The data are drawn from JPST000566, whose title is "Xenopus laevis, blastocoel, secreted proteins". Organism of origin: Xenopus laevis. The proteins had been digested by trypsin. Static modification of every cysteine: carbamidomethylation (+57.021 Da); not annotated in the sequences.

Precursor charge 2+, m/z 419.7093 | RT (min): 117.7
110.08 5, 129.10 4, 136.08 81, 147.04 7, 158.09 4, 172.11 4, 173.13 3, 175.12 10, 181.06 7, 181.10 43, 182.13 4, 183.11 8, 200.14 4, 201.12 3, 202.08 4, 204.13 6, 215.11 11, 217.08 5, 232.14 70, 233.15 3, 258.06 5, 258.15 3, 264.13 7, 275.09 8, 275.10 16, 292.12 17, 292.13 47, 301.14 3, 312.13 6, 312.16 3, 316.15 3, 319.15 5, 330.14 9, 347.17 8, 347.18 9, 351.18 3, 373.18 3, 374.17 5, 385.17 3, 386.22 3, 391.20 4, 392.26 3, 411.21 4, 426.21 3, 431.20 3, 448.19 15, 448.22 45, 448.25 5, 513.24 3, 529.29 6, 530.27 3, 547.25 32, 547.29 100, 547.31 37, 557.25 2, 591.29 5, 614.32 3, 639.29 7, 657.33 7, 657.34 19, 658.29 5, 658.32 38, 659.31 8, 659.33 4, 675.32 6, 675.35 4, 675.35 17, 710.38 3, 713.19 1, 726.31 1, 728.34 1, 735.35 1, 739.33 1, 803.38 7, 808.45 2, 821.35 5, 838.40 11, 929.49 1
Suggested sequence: YQVTDGR, probability 99%
Modified residues: none
Precursor mass error: +7.1 ppm
Intensity explained: 58%
Measured neutral mass: 837.404 Da
Residues the ladder does not order: none
Fragment assignments: 136.08 (Imm-Y), 158.09 (y1-NH3), 173.13 (internal VT-CO), 175.12 (y1), 183.11 (internal VT-H2O), 201.12 (internal VT), 215.11 (y2-NH3), 217.08 (internal TD), 232.14 (y2), 264.13 (a2), 275.10 (b2-NH3), 292.13 (b2), 316.15 (internal VTD), 347.17 (y3), 373.18 (internal VTDG), 391.20 (b3), 431.20 (y4-NH3), 448.22 (y4), 529.29 (y5-H2O), 530.27 (y5-NH3), 547.29 (y5), 657.33 (y6-H2O), 658.32 (y6-NH3), 659.33 (y6-NH3 isotope), 675.35 (y6), 838.40 (precursor)